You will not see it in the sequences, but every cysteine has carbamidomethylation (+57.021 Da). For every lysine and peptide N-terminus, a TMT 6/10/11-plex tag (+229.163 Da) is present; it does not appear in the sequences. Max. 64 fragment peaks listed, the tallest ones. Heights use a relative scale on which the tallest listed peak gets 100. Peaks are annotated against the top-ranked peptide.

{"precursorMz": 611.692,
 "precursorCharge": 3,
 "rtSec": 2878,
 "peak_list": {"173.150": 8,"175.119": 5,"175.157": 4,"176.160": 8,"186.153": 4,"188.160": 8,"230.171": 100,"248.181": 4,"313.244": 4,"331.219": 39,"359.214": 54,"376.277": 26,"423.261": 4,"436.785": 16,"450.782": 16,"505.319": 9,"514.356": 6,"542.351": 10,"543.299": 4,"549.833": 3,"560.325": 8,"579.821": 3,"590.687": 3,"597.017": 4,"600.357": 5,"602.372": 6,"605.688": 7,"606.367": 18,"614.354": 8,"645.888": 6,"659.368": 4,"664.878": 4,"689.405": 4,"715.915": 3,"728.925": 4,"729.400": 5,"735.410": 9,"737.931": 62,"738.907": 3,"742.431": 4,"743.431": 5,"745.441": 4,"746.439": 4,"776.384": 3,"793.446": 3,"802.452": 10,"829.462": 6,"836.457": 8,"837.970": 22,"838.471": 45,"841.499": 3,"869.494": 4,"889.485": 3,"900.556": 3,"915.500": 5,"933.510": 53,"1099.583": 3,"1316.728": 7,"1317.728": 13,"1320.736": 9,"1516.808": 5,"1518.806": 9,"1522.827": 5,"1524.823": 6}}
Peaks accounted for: 376.277: y1+; 505.319: y2+; 606.367: y3+; 735.410: y4+; 836.457: y5+; 933.510: y6+; 645.888: y7++; 689.405: y8++; 737.931: y9++; 359.214: b1+; 543.299: b3+; 900.556: b4+; 450.782: b4++; 549.833: b6++; 614.354: b7++; 664.878: b8++; 729.400: b9++; 915.500: y6-H2O+; 728.925: y9-H2O++; 331.219: a1+; 605.688: p-H2O+++; 542.351: internal-PSK; 869.494: internal-PSKPTE; 230.171: cleaved tag
Putative IDs:
1. EPSKPTETEK (near certain, 99%)
Formula: C72[13C]12H140N15[15N]3O26
Calculated monoisotopic mass: 1832.0500 Da
Matched intensity: 62%
Bond coverage: 9 of 9
Observed mass: 1832.054 Da
Residues whose order the peaks leave open: none

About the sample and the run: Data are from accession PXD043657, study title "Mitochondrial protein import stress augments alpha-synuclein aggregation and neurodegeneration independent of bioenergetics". Sample species: Mus musculus. Conditions of this sample: material: spinal cord, Triton X-100 insoluble fraction; extract: 0.5% Triton X-100 insoluble fraction. Protease: trypsin. Instrument of acquisition: Orbitrap Fusion Lumos.